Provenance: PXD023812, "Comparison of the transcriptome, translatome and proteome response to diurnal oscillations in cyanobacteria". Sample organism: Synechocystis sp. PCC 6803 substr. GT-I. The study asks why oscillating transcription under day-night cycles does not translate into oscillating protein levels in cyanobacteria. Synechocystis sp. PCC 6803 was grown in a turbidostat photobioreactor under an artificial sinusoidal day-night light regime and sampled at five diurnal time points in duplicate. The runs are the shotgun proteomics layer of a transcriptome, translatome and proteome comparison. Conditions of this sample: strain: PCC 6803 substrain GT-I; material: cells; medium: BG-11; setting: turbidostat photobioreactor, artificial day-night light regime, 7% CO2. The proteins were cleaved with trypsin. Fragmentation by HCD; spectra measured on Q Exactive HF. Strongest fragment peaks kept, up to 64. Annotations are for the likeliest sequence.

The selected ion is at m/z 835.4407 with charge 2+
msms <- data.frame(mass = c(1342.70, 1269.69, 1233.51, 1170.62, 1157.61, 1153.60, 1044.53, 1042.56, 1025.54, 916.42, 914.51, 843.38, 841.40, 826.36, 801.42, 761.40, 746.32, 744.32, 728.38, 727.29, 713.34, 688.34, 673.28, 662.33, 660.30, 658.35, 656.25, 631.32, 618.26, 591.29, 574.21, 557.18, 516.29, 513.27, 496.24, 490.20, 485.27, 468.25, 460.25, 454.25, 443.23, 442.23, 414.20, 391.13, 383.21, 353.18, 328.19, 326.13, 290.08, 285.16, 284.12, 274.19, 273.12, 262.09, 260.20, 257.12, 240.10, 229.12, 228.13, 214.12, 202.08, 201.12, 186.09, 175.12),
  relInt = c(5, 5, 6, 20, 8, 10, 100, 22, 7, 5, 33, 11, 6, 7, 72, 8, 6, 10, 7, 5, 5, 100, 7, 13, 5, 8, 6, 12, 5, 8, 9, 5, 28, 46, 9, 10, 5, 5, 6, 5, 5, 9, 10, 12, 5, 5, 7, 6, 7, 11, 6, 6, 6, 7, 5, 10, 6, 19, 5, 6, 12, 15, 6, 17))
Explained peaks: 460.25: y4 | 591.29: y5 +M | 662.33: y6 +A | 761.40: y7 +V | 1044.53: y9 +PW | 1157.61: y10 +I | 1342.70: y12 +NA | 229.12: b2 +DI | 328.19: b3 +V | 442.23: b4 +N | 513.27: b5 +A | 443.23: y4-NH3 | 496.24: b5-NH3 | 201.12: a2 | 485.27: a5 | 285.16: internal-VNA | 383.21: internal-PWV | 454.25: internal-PWVA | 713.34: internal-PWVAMQ
ID: DIVNAIPWVAMQQGK
Probability: 0.99
Runners-up: none close
Calculated monoisotopic mass: 1668.8658 Da
Precursor mass error: +0.6 ppm
Explained intensity: 34%
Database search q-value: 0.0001
Species: Synechocystis sp.
Residues whose order the peaks leave open: D1-I2, P7-W8, Q12-K15